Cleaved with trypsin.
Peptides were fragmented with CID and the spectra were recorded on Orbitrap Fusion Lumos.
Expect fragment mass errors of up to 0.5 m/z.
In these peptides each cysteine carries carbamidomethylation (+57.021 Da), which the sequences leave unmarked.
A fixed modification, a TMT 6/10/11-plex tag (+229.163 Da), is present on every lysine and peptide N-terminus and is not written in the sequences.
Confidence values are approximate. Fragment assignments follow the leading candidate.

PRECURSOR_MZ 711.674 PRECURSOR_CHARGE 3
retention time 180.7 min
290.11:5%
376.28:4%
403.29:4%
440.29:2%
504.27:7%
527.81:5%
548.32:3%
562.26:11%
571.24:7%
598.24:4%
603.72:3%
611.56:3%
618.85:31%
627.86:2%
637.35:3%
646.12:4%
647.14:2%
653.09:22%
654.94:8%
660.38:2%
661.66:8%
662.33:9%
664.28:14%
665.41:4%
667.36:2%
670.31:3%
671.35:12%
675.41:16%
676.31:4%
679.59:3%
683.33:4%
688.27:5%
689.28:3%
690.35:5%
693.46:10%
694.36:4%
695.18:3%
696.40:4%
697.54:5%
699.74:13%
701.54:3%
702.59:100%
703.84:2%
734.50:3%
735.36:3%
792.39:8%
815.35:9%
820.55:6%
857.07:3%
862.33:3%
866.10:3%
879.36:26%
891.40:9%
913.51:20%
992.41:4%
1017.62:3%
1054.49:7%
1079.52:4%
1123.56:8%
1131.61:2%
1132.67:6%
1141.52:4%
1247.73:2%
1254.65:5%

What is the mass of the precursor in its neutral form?
In daltons, 2132.000, from (m/z − 1.00728) × 3.

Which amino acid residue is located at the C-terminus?
Residue: arginine (R).

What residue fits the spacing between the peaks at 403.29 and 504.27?
Gap of 100.98 observed, consistent with residue mass 101.05 for threonine (T).

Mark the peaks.
ion	m/z
y2	290.11
y3	403.29
y4	504.27
b3	548.32
b8-H2O 2+	562.26
b8 2+	571.24
b9-H2O 2+	618.85
b9 2+	627.86
b10-H2O 2+	662.33
y5	664.28
y5 isotope	665.41
b10 2+	671.35
b11 2+	735.36
y6	792.39
b12 2+	815.35
y7-NH3	862.33
y7	879.36
b6	891.40
b14-H2O 2+	913.51
y8	992.41
b7	1054.49
y9	1079.52
b8-H2O	1123.56
b8	1141.52
b9	1254.65

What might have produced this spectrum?
GFNLDDYSLSQCTLDR
How sure: 0.99

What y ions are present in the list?
y2, y3, y4, y5, y6, y7, y8 and y9.